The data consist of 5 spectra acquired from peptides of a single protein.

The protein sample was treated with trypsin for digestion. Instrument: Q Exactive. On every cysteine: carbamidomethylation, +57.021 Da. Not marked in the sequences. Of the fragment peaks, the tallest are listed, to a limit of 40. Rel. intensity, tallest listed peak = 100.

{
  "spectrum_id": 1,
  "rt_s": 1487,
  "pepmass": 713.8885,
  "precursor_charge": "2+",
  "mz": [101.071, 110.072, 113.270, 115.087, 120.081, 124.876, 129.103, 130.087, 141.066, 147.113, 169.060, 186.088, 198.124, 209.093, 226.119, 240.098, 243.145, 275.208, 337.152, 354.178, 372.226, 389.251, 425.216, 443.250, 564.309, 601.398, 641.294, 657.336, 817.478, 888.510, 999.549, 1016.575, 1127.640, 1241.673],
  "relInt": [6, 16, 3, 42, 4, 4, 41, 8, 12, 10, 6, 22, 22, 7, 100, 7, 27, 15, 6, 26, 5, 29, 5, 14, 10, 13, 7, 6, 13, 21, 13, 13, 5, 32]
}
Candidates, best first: {"ANPQQATDLVNKK": 0.99}
Fragment ions: y1-H2O+ (129.10), y11+ (1241.67), y3+ (389.25), internal-PQQ (354.18), b2+ (186.09), y8+ (888.51), y2+ (275.21), y9-NH3+ (999.55), y7+ (817.48), y9+ (1016.58), y5+ (601.40), y1+ (147.11), y10-NH3++ (564.31), y1-NH3+ (130.09), immonium Q (101.07), b2-NH3+ (169.06), y3-NH3+ (372.23), internal-PQQA (425.22)

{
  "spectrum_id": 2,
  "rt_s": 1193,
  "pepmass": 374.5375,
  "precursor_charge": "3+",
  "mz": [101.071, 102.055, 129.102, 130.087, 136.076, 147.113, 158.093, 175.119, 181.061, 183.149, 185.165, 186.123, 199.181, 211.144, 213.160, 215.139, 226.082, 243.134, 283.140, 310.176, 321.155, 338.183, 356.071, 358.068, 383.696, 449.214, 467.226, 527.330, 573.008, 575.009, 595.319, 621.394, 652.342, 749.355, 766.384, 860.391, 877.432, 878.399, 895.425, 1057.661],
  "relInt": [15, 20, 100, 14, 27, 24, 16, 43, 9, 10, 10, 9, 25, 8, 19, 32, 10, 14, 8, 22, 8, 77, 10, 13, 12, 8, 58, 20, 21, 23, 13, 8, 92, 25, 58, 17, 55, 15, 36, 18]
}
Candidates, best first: {"IIENGKEYR": 0.99}
Fragment ions: y5+ (652.34), y2+ (338.18), y6+ (766.38), y3+ (467.23), y1+ (175.12), y7+ (895.43), internal-IE-CO (215.14), immonium Y (136.08), y6-NH3+ (749.36), a2+ (199.18), immonium E (102.06), y1-NH3+ (158.09), y7-NH3+ (878.40), internal-IE (243.13), y4+ (595.32), y6++ (383.70), internal-GK (186.12), y2-NH3+ (321.16), y3-H2O+ (449.21)

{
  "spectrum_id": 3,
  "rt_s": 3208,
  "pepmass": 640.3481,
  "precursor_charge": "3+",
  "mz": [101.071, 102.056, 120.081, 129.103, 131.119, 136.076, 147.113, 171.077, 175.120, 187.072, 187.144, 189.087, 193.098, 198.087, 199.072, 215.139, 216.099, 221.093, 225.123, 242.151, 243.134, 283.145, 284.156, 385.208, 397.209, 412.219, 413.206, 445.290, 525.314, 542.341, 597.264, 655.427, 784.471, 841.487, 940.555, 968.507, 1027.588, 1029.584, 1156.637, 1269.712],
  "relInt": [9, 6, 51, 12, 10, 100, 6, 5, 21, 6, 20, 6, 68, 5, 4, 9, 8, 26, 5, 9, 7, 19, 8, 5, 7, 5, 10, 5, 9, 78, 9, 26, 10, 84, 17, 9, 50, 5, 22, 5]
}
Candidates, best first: {"GYIQSTIESVGELPAAKR": 0.99}
Fragment ions: immonium Y (136.08), y8+ (841.49), y5+ (542.34), a2+ (193.10), y10+ (1027.59), y6+ (655.43), b2+ (221.09), y11+ (1156.64), y1+ (175.12), internal-TI-CO (187.14), y9+ (940.56), y7+ (784.47), immonium Q (101.07), internal-IQ (242.15), internal-TI (215.14), y5-NH3+ (525.31), internal-QS (216.10), internal-GELP (397.21), internal-IE (243.13), internal-ST (189.09), immonium E (102.06), internal-GE (187.07), y4+ (445.29), y12+ (1269.71), internal-ST-H2O (171.08), internal-IE-H2O (225.12), internal-QS-H2O (198.09)

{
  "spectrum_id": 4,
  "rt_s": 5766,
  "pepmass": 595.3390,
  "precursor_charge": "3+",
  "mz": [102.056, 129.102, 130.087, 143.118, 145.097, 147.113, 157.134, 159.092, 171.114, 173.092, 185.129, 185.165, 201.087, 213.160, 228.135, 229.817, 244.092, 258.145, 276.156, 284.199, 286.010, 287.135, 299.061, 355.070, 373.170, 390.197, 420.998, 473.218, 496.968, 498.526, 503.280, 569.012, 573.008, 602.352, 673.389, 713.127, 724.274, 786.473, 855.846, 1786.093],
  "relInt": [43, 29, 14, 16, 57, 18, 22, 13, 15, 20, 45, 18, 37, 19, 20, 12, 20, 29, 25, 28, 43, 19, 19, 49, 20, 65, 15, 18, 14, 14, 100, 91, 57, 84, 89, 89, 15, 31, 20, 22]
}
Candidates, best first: {"TANWILAEVLAVLNEK": 0.99}
Fragment ions: y4+ (503.28), y6+ (673.39), y5+ (602.35), y3+ (390.20), a2+ (145.10), internal-LA (185.13), immonium E (102.06), internal-AE (201.09), y7+ (786.47), y1-H2O+ (129.10), y2-H2O+ (258.15), internal-VLA (284.20), y2+ (276.16), internal-LA-CO (157.13), y3-NH3+ (373.17), internal-NE (244.09), internal-LN (228.14), b2+ (173.09), b3+ (287.14), internal-VL (213.16), internal-VL-CO (185.17), b4+ (473.22), y1+ (147.11), internal-AV-CO (143.12), internal-AV (171.11), y1-NH3+ (130.09), immonium W (159.09)

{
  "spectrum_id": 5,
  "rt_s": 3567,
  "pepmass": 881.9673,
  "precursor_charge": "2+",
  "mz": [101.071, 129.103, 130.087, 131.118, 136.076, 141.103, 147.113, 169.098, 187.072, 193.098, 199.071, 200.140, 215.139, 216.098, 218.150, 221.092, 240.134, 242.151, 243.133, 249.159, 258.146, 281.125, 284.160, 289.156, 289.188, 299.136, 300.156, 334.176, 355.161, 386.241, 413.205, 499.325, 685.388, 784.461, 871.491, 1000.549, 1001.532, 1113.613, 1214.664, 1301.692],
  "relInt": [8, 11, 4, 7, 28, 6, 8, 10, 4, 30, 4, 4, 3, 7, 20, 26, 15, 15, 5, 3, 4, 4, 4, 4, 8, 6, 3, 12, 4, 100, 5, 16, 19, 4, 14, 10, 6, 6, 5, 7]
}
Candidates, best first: {"GYIQSTIESVGELPAAK": 0.99}
Fragment ions: y4+ (386.24), a2+ (193.10), immonium Y (136.08), b2+ (221.09), y2+ (218.15), y7+ (685.39), y5+ (499.33), internal-PAA (240.13), internal-IQ (242.15), y9+ (871.49), b3+ (334.18), y1-H2O+ (129.10), internal-PA (169.10), y3+ (289.19), immonium Q (101.07), y1+ (147.11), y13+ (1301.69), internal-QS (216.10), y11+ (1113.61), internal-PA-CO (141.10), y12+ (1214.66), internal-IE (243.13), y1-NH3+ (130.09), internal-GE (187.07), y8+ (784.46), y2-H2O+ (200.14), internal-GEL (300.16), internal-TI (215.14)

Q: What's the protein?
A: Aspartyl/glutamyl-tRNA(Asn/Gln) amidotransferase subunit B (gatB, A0A0B7GYJ2, Treponema phagedenis).

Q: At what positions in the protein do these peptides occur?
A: IIENGKEYR (212-220), GYIQSTIESVGELPAAK (302-318), GYIQSTIESVGELPAAKR (302-319), TANWILAEVLAVLNEK (359-374), ANPQQATDLVNKK (478-490).

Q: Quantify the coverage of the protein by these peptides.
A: Covered residues: 56/494 (11%).